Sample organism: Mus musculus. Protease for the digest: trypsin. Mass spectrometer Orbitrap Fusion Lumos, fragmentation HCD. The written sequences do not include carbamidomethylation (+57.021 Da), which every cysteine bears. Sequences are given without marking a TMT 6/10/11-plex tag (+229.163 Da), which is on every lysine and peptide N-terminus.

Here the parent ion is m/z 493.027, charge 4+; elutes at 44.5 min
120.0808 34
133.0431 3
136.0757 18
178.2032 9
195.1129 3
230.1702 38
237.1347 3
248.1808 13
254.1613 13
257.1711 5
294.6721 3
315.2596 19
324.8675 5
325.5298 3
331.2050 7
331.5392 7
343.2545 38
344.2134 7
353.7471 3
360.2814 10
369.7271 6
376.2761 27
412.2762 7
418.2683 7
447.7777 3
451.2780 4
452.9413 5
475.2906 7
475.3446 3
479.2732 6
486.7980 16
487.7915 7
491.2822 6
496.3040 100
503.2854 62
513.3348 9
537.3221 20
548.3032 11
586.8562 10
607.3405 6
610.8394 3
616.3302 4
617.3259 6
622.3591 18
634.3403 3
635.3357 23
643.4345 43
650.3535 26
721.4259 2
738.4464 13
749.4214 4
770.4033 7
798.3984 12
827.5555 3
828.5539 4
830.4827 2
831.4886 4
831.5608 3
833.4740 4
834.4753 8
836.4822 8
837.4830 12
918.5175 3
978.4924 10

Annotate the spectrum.
376.28 = y1 +K, 513.33 = y2 +H, 257.17 = y2^2+, 738.45 = y4 +PQ, 369.73 = y4^2+, 447.78 = y5^2+ +R, 496.30 = y6^2+ +P, 331.21 = y6^3+, 610.84 = y8^2+ +ND, 343.25 = b1 +I, 503.29 = b2 +C, 650.35 = b3 +F, 749.42 = b4 +V, 978.49 = b6 +ND, 616.33 = b8^2+ +PR, 721.43 = y4-NH3, 487.79 = y6-NH3^2+, 315.26 = a1, 475.29 = a2, 622.36 = a3, 254.16 = int. PR, 479.27 = int. PRPQ, 120.08 = immonium F, 133.04 = immonium C(cam), 230.17 = whole tag, 331.54 = y6^3+ 13C

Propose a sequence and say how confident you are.
ICFVNDPRPQHK (very strong)